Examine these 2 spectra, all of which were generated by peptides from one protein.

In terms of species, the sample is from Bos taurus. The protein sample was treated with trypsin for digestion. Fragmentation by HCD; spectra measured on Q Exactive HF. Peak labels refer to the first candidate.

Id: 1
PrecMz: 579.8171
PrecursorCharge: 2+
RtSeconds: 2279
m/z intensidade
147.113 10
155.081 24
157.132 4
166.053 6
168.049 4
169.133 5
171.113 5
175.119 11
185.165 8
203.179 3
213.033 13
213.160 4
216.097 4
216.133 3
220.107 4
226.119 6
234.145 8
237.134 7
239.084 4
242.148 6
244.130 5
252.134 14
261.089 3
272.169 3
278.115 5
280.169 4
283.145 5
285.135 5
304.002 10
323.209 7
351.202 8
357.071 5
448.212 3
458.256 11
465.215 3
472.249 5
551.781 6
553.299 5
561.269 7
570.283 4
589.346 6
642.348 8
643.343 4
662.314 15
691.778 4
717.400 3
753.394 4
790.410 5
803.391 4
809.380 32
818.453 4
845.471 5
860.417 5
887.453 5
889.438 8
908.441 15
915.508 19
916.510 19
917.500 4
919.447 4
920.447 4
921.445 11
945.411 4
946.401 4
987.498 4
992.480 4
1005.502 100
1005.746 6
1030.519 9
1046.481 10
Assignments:
ion	m/z
y1 +R	175.119
y2 +P	272.169
y5 +AFV	589.346
y6 +Q	717.400
y7 +T	818.453
y8 +P	915.508
y8 2+	458.256
y9 +D	1030.519
b2 +KD	244.130
b5 +PTQ	570.283
b8 +AFV	887.453
b2-H2O	226.119
a2	216.133
y8 isotope	916.510
Candidates, best first:
  KDPTQAFVPR: very strong
Likely co-fragmented peptide: LGEGSYGSVYK, 2+, precursor 580.28. Ions: y1 147.113, b2 171.113, y5 553.299, y7 803.391, y8 860.417, y10 1046.481

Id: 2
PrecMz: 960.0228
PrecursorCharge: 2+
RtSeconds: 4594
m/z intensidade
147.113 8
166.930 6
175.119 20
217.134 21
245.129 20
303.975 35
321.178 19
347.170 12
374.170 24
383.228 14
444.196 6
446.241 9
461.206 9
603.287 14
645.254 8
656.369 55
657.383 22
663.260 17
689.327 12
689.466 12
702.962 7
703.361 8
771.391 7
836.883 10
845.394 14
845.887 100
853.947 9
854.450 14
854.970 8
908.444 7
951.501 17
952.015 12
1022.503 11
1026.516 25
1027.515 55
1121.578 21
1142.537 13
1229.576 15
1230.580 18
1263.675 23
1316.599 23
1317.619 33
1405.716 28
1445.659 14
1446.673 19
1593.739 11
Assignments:
ion	m/z
y1 +R	175.119
y3 +GD	347.170
y4 +V	446.241
y6 +PI	656.369
y7 +D	771.391
y8 +H	908.444
y9 +N	1022.503
y10 +V	1121.578
y13 +GNI	1405.716
y13 2+	703.361
y16 2+ +TSI	853.947
b12	1263.675
b4-H2O	383.228
prec-NH3 2+	951.501
y16 2+ isotope	854.450
Candidates, best first:
  LVTSIGNIVNHDPIVGDR: very strong

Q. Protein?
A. Glycogen phosphorylase, brain form (PYGB, Q3B7M9).

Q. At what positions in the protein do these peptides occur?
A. KDPTQAFVPR (593-602), LVTSIGNIVNHDPIVGDR (623-640).

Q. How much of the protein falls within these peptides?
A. Sequence coverage is 3% (28 of 843 residues).